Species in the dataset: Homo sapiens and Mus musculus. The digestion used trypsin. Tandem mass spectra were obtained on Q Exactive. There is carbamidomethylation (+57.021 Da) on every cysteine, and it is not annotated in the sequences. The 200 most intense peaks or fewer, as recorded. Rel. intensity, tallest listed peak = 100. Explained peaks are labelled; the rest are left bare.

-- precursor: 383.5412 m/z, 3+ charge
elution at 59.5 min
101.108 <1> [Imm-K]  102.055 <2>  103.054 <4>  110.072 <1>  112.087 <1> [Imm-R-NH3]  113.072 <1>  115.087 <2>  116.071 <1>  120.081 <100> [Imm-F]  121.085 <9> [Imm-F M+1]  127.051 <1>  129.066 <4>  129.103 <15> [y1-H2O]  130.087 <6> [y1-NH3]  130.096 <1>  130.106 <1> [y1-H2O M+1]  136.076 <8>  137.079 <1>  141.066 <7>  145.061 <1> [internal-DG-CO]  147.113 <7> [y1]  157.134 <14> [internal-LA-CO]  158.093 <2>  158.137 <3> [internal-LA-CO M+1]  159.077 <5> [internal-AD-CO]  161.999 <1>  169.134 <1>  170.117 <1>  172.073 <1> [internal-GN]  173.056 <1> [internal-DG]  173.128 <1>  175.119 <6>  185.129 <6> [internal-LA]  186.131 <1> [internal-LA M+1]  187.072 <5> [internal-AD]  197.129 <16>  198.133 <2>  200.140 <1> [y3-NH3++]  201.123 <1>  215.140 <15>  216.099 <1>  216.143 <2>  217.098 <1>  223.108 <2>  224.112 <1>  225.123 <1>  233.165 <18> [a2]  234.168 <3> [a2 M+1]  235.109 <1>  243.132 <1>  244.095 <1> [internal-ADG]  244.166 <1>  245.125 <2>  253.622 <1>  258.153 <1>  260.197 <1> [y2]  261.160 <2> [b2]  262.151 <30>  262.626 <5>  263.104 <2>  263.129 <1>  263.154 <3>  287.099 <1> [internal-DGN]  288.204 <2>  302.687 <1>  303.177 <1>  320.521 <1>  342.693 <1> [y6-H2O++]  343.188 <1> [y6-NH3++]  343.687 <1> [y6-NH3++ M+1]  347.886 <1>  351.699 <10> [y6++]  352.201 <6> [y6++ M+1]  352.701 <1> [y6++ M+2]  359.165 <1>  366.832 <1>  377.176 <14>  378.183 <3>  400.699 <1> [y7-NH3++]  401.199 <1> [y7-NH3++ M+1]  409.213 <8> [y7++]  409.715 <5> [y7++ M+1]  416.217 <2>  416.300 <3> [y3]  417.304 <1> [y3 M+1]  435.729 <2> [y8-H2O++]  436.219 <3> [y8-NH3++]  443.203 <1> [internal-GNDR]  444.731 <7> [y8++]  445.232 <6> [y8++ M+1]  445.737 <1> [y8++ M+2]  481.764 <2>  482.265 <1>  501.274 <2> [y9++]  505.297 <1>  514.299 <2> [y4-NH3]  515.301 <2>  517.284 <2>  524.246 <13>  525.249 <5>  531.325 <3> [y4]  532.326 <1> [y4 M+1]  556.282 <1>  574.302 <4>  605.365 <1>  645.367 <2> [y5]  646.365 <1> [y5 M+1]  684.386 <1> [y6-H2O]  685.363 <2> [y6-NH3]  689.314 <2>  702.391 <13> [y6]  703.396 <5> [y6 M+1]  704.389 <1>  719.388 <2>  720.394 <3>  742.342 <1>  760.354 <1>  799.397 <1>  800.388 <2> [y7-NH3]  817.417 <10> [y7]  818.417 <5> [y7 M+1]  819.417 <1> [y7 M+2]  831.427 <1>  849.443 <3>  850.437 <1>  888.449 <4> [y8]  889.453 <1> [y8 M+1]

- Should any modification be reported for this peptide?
  No modifications to list.

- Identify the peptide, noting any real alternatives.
  FLADGNDRLK
Probability correct: 0.99

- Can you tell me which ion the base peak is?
  mz=120.081; ion=Imm-F; description=the immonium ion of phenylalanine